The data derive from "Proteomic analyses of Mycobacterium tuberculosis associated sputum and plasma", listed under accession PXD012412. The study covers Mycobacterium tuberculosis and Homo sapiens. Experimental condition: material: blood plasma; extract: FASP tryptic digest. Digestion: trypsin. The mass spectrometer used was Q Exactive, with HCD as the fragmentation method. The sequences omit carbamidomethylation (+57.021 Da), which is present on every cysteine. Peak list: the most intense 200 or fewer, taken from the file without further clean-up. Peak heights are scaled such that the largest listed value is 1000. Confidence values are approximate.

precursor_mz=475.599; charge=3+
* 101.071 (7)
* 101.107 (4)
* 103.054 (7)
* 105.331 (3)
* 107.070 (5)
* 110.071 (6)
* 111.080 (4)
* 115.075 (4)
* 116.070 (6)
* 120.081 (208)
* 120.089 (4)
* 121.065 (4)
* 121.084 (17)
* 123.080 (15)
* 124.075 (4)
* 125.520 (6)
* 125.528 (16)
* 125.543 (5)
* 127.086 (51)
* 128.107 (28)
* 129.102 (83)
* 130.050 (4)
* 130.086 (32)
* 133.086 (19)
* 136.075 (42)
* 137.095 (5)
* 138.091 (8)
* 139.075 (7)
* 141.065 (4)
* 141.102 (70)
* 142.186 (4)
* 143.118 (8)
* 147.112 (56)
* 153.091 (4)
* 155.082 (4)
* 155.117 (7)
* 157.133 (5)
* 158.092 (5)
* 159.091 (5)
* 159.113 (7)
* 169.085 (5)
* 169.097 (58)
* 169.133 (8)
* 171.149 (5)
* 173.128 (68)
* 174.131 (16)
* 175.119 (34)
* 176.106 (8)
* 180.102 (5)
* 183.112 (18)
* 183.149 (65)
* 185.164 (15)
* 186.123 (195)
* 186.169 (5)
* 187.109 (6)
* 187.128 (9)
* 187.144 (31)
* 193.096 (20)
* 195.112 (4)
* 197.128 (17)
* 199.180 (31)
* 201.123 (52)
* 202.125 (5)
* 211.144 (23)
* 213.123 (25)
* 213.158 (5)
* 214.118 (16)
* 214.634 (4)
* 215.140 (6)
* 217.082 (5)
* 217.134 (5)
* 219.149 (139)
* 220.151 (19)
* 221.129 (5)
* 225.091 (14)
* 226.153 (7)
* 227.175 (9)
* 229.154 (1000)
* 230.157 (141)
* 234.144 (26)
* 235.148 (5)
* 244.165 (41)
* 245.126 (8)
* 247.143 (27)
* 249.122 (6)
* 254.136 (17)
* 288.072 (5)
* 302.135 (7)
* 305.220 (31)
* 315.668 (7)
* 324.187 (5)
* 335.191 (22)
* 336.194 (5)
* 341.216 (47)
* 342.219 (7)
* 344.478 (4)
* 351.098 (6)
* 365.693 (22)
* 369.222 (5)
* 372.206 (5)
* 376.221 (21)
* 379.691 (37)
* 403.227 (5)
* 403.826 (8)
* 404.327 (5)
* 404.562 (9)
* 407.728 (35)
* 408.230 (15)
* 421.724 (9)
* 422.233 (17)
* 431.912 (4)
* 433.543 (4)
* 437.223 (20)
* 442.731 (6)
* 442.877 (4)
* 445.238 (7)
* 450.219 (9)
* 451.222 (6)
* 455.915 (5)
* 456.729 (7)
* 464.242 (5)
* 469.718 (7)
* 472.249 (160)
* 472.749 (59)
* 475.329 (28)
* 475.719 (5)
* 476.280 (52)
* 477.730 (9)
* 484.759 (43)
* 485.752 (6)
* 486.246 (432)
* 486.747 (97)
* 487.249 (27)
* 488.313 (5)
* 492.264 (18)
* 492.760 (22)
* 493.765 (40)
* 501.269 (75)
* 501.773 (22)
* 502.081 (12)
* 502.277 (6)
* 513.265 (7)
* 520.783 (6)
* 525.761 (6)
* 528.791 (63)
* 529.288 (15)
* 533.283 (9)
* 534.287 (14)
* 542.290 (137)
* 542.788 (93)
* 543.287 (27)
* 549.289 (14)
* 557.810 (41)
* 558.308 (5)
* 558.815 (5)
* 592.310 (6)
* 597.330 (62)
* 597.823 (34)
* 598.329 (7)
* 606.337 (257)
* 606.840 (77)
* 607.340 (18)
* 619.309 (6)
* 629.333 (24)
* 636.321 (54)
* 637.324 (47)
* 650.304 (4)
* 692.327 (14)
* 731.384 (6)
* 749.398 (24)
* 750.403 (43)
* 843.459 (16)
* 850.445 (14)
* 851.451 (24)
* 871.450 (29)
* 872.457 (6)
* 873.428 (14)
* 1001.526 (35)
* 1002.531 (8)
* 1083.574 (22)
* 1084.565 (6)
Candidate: NVPLPVIAELPPK with a calcium ion in place of two protons (+37.947 Da); the site is not settled
ID confidence: 0.90
Could also be: none found
Precursor neutral mass: 1423.775 Da
Labelled peaks: 606.337 is y11^2; 186.123 is a2; 129.102 is y1-H2O; 606.840 is y11^2 13C; 501.269 is y9^2; 597.330 is y11-H2O^2; 147.112 is y1; 341.216 is y3; 244.165 is y2; 557.810 is y10^2; 1001.526 is y9; 597.823 is y11-NH3^2; 130.086 is y1-NH3; 492.760 is y9-NH3^2; 501.773 is y9^2 13C; 607.340 is y11^2 13C2; 492.264 is y9-H2O^2; 214.118 is b2; 692.327 is y6; 187.128 is a2 13C; 404.562 is y11^3; 1002.531 is y9 13C; 226.153 is y2-H2O; 598.329 is y11-NH3^2 13C; 342.219 is y3 13C; 502.277 is y9^2 13C2; 558.308 is y10^2 13C; 324.187 is y3-NH3; 101.107 is immonium K